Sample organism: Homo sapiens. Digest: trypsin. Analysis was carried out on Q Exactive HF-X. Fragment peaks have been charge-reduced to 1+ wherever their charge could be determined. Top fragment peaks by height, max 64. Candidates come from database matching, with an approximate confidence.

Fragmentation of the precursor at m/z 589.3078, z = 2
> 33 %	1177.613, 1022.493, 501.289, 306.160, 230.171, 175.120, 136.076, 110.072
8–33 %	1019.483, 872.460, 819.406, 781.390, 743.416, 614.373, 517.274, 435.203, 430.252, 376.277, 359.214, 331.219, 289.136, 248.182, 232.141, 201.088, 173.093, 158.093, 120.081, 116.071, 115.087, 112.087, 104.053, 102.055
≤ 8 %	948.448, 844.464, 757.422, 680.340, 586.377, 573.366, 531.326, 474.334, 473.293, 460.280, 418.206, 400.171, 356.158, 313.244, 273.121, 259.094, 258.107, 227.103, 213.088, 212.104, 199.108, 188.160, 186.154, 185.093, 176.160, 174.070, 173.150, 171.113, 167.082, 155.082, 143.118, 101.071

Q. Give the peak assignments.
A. {"y1 +R": 175.120, "y2 +M": 306.160, "y3 +E": 435.203, "y7": 819.406, "b1 +[TMT6plex]-E": 359.214, "b2 +A": 430.252, "b3 +A": 501.289, "b4 +L": 614.373, "b5 +E": 743.416, "b6 +E": 872.460, "y1-NH3": 158.093, "y2-NH3": 289.136, "a1": 331.219, "a3": 473.293, "a4": 586.377, "a6": 844.464, "precursor": 1177.613, "E immonium": 102.055, "M immonium": 104.053, "R-NH3 immonium": 112.087, "tag ion": 230.171}

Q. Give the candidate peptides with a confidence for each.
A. [TMT6plex]-EAALEEMR - 99%